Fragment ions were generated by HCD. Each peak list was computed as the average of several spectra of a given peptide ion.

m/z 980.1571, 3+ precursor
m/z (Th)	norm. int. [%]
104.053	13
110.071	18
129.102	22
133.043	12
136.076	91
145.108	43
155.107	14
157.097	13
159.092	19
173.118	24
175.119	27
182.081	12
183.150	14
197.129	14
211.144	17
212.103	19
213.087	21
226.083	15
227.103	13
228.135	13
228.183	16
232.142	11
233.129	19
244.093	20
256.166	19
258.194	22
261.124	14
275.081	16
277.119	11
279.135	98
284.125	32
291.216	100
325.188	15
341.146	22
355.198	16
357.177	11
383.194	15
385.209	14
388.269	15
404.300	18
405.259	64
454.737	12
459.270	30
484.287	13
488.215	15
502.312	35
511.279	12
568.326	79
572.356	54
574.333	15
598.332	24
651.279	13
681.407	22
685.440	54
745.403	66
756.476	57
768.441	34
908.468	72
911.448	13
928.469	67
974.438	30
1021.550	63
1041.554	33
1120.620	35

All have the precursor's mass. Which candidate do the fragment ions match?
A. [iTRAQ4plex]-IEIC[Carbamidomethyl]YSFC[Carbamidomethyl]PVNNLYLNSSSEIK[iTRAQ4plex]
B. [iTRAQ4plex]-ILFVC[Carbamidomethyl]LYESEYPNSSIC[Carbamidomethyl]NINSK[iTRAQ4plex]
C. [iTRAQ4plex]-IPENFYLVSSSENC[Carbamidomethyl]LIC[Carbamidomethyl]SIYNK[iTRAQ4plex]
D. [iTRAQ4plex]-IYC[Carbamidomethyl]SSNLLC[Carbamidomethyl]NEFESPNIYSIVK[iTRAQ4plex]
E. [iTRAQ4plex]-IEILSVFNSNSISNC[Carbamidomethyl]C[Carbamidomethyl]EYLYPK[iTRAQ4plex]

(C)

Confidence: 0.99
Annotation:
- 133.043: imm. C(cam)
- 136.076: imm. Y
- 145.108: tag ion
- 226.083: internal EN-H2O
- 227.103: internal PE
- 244.093: internal EN
- 258.194: b1
- 275.081: internal NC[Carbamidomethyl]
- 291.216: y1
- 341.146: internal PEN
- 405.259: y2
- 484.287: b3
- 488.215: internal PENF
- 568.326: y3
- 598.332: b4
- 651.279: internal PENFY
- 681.407: y4
- 745.403: b5
- 768.441: y5
- 908.468: b6
- 911.448: y6-NH3
- 928.469: y6
- 1021.550: b7
- 1041.554: y7
- 1120.620: b8